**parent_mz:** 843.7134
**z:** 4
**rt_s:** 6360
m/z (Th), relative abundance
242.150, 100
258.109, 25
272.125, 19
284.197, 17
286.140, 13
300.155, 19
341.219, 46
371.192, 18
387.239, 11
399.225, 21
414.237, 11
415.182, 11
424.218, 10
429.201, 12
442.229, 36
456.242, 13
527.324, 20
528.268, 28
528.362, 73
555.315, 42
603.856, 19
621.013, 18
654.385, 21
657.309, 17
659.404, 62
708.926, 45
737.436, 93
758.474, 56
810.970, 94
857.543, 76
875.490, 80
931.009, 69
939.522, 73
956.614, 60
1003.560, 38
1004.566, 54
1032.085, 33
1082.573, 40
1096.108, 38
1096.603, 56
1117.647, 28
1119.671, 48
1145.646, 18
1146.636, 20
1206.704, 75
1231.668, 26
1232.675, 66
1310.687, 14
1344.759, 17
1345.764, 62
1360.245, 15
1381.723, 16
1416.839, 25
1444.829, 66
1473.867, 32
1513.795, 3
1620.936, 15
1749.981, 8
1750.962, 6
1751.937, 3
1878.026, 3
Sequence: GLIDGVVEADLVEALQEFGPISYVVVMPKKR, probability 0.99
PTMs: none | Formula: C154H251N37O45S | Bond coverage: 21 of 30 | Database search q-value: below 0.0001 | Species: Mus musculus | Neutral mass: 3370.824 Da | Stretches of unproven order: G1-I3, E8-L11, P20-I21, P28-R31
Peak identities:
ion	m/z
LQ internal	242.150
y14²⁺	810.970
y13²⁺	737.436
y15²⁺	875.490
y7	857.543
y10	1206.704
y16²⁺	939.522
y4	528.362
y16-NH3²⁺	931.009
y5	659.404
y8	956.614
y6	758.474
y19²⁺+i	1096.603
y9	1119.671
y12²⁺	708.926
b6	555.315
b11	1082.573
y19²⁺	1096.108
EALQ internal	442.229
y13	1473.867
y12	1416.839
QE internal	258.109
b4	399.225
b7	654.385
a6	527.324
y10²⁺	603.856
VEA internal	300.155
DGV internal	272.125
LQE internal	371.192
y20²⁺	1145.646
b3	284.197
b14	1381.723
y14	1620.936
b13	1310.687
IDG internal	286.140
b5	456.242
EADL internal	429.201
VEAD internal	415.182
y15	1749.981
y16	1878.026

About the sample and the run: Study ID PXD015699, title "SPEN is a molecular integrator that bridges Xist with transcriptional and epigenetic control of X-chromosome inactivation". Sampled organism(s): Mus musculus. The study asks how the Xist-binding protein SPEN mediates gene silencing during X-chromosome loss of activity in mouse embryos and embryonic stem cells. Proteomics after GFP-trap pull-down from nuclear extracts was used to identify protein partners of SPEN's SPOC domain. Sample details: material: nuclear extract; extract: GFP-trap immunoprecipitate. For digestion, trypsin was used. Peptides were fragmented with HCD and the spectra were recorded on Q Exactive HF-X.